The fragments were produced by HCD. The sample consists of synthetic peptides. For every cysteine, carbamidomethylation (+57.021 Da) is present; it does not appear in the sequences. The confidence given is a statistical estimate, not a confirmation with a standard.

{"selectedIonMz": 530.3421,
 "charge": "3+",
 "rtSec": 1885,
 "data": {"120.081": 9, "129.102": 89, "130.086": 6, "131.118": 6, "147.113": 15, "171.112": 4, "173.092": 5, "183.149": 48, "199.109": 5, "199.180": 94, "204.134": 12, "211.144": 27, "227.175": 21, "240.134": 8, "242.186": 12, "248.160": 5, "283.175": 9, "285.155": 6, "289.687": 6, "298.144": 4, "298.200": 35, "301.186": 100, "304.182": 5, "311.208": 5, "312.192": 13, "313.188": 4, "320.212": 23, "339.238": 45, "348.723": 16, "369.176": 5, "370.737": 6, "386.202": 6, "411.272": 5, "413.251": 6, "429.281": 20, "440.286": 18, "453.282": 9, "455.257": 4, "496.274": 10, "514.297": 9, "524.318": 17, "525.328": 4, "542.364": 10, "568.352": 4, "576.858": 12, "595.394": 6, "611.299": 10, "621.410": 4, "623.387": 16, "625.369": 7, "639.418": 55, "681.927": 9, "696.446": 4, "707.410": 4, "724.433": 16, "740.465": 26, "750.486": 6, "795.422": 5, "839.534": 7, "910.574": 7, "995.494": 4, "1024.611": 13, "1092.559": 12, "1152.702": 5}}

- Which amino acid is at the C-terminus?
  It is lysine (K).

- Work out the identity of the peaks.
  * 147.113 = y1 +K
* 204.134 = y2 +G
* 301.186 = y3 +P
* 429.281 = y4 +K
* 542.364 = y5 +L
* 639.418 = y6 +P
* 320.212 = y6²⁺
* 740.465 = y7 +T
* 370.737 = y7²⁺
* 839.534 = y8 +V
* 910.574 = y9 +A
* 1024.611 = y10 +N
* 1152.702 = y11 +K
* 576.858 = y11²⁺
* 681.927 = y13²⁺ +PI
* 227.175 = b2 +LL
* 750.486 = b7
* 129.102 = y1-H2O
* 130.086 = y1-NH3
* 283.175 = y3-H2O
* 411.272 = y4-H2O
* 199.180 = a2
* 171.112 = int AV
* 183.149 = int LP-CO
* 199.109 = int TP
* 211.144 = int LP
* 242.186 = int IK
* 285.155 = int NAV
* 312.192 = int TPL
* 339.238 = int PIK
* 386.202 = int NAVT
* 413.251 = int KNAV
* 440.286 = int TPLK
* 453.282 = int PIKN
* 524.318 = int PIKNA
* 623.387 = int PIKNAV

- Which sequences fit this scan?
  1. LLPIKNAVTPLKPGK	99%

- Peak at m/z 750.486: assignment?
  For m/z 750.486, the assignment is b7: the first 7 residues (LLPIKNA), charge 1+.

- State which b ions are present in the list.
  b2 and b7.

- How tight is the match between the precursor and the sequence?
  Computed m/z 530.3431, giving -2.0 ppm error.

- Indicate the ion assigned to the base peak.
  Ion: y3. m/z: 301.186. Corresponds to the last 3 residues (PGK), charge 1+.